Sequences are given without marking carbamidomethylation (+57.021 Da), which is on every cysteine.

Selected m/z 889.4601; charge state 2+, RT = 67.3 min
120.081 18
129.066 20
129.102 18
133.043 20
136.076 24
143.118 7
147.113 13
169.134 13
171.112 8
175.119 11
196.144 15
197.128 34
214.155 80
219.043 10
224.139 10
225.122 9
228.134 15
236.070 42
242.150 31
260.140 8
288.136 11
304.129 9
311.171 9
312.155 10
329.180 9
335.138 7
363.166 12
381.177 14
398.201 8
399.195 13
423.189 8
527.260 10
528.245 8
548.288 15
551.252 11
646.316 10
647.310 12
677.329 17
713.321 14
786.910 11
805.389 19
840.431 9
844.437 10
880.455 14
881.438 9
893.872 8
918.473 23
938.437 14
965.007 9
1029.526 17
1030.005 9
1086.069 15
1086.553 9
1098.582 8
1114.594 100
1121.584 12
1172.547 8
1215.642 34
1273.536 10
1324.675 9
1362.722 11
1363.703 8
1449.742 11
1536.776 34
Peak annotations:
147.113 → y1 +K
548.288 → y4 +CIQ
677.329 → y5 +E
805.389 → y6 +Q
918.473 → y7 +L
1114.594 → y9 +PV
1215.642 → y10 +T
1362.722 → y11 +F
1449.742 → y12 +S
1536.776 → y13 +S
242.150 → b2 +QI
329.180 → b3 +S
129.102 → y1-H2O
224.139 → b2-H2O
225.122 → b2-NH3
311.171 → b3-H2O
312.155 → b3-NH3
398.201 → b4-H2O
646.316 → b6-H2O
647.310 → b6-NH3
214.155 → a2
880.455 → precursor-H2O++
169.134 → int(PV-CO)
197.128 → int(PV)
423.189 → int(SSFT)
120.081 → imm F
133.043 → imm C(cam)
Candidate: QISSFTPVLQECIQK
Match confidence: almost certain, 99%
Modified residues: only the fixed ones
Chemical formula: C78H128N20O25S
Theoretical neutral mass: 1776.9080 Da
Error: -1.3 ppm
Bonds covered: 10 of 14
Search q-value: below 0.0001
Observed mass: 1776.906 Da
Residues whose order the peaks leave open: Q1-I2, P7-V8, C12-Q14
Likely also present: NQGVQGEPQYACLVCG/2 at m/z 890.39, with y2 236.070, y3 335.138, b5 527.260, b7 713.321, b9 938.437

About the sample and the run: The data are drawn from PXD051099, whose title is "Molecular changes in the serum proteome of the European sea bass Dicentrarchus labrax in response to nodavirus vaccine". The origin of the sample is Dicentrarchus labrax. Experimental condition: material: blood serum. Enzyme: trypsin. Spectrometer: Orbitrap Exploris 480.